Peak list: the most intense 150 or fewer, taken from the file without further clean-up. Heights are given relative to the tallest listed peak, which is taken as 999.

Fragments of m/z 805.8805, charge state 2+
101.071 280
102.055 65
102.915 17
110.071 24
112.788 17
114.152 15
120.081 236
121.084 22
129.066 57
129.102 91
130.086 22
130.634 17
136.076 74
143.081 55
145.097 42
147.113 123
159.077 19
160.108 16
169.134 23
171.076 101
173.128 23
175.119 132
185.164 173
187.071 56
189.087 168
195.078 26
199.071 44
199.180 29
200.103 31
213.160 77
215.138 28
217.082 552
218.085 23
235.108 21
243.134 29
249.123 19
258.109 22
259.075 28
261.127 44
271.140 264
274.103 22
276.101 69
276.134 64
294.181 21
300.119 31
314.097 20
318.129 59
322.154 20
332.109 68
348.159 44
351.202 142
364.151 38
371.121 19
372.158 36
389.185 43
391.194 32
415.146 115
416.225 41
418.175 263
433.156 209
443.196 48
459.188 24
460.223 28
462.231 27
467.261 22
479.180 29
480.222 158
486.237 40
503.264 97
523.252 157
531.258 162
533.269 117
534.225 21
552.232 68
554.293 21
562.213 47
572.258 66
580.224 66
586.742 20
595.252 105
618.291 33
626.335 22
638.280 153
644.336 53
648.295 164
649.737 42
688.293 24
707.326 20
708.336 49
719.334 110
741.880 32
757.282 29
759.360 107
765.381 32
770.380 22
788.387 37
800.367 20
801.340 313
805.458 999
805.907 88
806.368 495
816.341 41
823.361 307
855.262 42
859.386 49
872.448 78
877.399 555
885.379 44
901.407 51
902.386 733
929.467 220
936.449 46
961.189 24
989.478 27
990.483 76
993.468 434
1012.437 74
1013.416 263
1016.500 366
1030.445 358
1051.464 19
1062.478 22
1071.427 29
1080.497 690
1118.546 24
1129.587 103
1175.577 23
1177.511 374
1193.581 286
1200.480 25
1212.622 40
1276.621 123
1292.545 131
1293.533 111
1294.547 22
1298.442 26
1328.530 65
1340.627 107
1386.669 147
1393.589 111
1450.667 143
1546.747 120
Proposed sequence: AAQM[Oxidation]LSGIDLDSAM[Oxidation]R (0.99)
Modified residues: oxidation on M4 and oxidation on M14; Theoretical neutral mass: 1609.7440 Da; Precursor error: +1.5 ppm; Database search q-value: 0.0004; Residues the ladder does not order: S12-A13
Annotated peaks:
y10 1080.50
y9 993.47
b10 1016.50
y7 823.36
y11 1193.58
imm Q 101.07
b3 271.14
b4 418.18
y9-CH4SO 929.47
b5 531.26
y4 480.22
y13-H2O 1450.67
y1 175.12
y12-CH4SO 1276.62
y7-CH4SO 759.36
y12 1340.63
y5 595.25
y11-CH4SO 1129.59
a5 503.26
y8-CH4SO 872.45
b2 143.08
y6-CH4SO 644.34
y6 708.34
y8 936.45
int M[Oxidation]LS 348.16
int QM[Oxidation]L 389.19
y4-CH4SO 416.23
b6 618.29
int AQM[Oxidation]L 460.22
y11-H2O 1175.58
int DSA 274.10
y10-H2O 1062.48
b8-H2O 770.38
b5-CH4SO 467.26
b6-CH4SO 554.29
y2 322.15

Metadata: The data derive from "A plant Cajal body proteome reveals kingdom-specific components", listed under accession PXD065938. Sample organism: Nicotiana benthamiana. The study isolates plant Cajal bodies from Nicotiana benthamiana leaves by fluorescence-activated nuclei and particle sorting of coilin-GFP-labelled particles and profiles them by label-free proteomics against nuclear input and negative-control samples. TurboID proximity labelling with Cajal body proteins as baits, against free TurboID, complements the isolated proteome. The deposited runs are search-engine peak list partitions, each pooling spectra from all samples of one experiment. Proteins were cut into peptides with trypsin. Note that fragments of known charge are reported as if singly charged.